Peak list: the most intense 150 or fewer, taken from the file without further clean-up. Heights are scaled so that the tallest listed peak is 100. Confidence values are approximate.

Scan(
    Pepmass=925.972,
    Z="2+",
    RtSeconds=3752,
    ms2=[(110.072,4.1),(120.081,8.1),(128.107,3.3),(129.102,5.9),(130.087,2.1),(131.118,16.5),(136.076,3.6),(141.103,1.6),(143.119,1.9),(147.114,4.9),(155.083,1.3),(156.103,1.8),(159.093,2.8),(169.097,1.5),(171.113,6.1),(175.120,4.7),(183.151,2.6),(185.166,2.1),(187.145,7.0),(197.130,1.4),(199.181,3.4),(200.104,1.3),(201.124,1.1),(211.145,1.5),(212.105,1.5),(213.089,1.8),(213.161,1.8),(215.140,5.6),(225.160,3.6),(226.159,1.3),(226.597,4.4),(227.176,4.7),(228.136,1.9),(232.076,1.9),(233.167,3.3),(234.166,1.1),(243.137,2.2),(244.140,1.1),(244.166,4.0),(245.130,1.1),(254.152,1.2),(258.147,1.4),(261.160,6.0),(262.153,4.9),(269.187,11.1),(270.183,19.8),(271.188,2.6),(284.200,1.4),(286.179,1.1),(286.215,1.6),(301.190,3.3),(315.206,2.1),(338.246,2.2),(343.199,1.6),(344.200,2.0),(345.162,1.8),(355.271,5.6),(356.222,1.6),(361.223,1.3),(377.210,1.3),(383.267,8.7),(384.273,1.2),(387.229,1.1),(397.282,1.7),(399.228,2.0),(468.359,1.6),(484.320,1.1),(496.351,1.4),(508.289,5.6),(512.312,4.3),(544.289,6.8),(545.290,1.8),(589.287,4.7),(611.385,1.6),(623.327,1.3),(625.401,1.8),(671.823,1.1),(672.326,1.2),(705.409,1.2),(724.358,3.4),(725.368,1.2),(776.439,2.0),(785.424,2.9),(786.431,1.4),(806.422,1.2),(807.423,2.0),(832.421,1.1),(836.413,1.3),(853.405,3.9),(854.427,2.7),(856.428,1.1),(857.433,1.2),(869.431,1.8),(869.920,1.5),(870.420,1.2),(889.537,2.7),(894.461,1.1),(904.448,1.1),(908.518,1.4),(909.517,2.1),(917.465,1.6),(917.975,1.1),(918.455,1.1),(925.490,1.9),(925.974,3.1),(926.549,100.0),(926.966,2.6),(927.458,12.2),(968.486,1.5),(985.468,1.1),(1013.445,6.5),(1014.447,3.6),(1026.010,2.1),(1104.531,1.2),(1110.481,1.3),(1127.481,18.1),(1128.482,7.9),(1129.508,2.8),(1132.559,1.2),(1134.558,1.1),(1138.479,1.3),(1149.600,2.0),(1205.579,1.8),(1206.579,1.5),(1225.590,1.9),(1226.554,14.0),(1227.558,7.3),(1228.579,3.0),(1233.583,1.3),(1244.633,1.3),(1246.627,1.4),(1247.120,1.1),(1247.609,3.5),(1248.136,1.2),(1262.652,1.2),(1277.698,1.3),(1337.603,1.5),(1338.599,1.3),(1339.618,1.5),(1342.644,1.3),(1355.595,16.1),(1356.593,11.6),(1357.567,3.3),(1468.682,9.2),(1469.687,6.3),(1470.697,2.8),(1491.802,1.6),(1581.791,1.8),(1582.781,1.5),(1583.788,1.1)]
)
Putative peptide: IGVLLEVNC[Carbamidomethyl]ETDFVSR
Est. probability: 0.99
PTMs: carbamidomethylation on C9
Elemental formula: C80H131N21O27S
Calculated monoisotopic mass: 1849.9244 Da
Matched intensity: 33%
Bonds covered: 13 of 15
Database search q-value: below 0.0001
Residues the ladder does not order: E10-D12
Fragment ions: 175.120 y1 +R; 262.153 y2 +S; 361.223 y3 +V; 508.289 y4 +F; 853.405 y7 +ETD; 1013.445 y8 +C[Carbamidomethyl]; 1127.481 y9 +N; 1226.554 y10 +V; 1355.595 y11 +E; 1468.682 y12 +L; 869.431 y15 2+ +GVL; 171.113 b2 +IG; 270.183 b3 +V; 383.267 b4 +L; 496.351 b5 +L; 244.140 y2-H2O; 143.119 a2; 355.271 a4; 468.359 a5; 917.465 prec-NH3 2+; 925.974 prec 2+; 356.222 LLE internal; 120.081 immonium F; 271.188 b3 M+1; 384.273 b4 M+1; 1014.447 y8 M+1; 1128.482 y9 M+1; 1227.558 y10 M+1; 1356.593 y11 M+1; 1469.687 y12 M+1; 1470.697 y12 M+2

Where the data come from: The biological source of the sample is Arabidopsis thaliana. Thylakoid proteins reduced (TCEP), alkylated (iodoacetamide), trypsin in-solution digest, C18 desalting; nano-LC (Ultimate 3000, PepMap C18) on Orbitrap Exploris 240 with a long acetonitrile gradient; 15N metabolic labelling for turnover. Proteolysis: trypsin. Measured on Orbitrap Exploris 240 (HCD).